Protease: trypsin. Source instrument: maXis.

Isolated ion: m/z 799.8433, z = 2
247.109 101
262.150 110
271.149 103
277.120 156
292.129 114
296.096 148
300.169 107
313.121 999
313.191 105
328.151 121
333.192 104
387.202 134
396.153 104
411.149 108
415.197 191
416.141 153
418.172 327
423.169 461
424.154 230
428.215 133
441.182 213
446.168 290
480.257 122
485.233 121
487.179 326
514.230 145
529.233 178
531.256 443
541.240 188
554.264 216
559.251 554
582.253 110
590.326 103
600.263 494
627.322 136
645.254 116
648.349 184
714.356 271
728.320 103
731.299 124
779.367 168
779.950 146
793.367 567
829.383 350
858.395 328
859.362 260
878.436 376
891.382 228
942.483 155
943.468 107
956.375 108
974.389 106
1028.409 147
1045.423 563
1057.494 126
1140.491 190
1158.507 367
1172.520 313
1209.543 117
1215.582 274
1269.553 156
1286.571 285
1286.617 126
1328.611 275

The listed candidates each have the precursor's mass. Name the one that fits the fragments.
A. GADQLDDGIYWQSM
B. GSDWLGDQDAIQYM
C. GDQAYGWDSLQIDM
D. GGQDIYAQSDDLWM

Best fit: B

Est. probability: 99%
Annotated peaks: {"313.12": "y2", "415.20": "int DWL", "416.14": "int GDQD", "418.17": "a4", "423.17": "y3-18", "424.15": "y3-17", "428.22": "int QDAI", "441.18": "y3", "446.17": "b4", "531.26": "a5", "541.24": "b5-18", "554.26": "y4", "559.25": "b5", "731.30": "b7", "859.36": "b8", "956.38": "b9-18", "974.39": "b9", "1045.42": "b10", "1140.49": "b11-18", "1158.51": "b11", "1269.55": "b12-17", "1286.57": "b12"}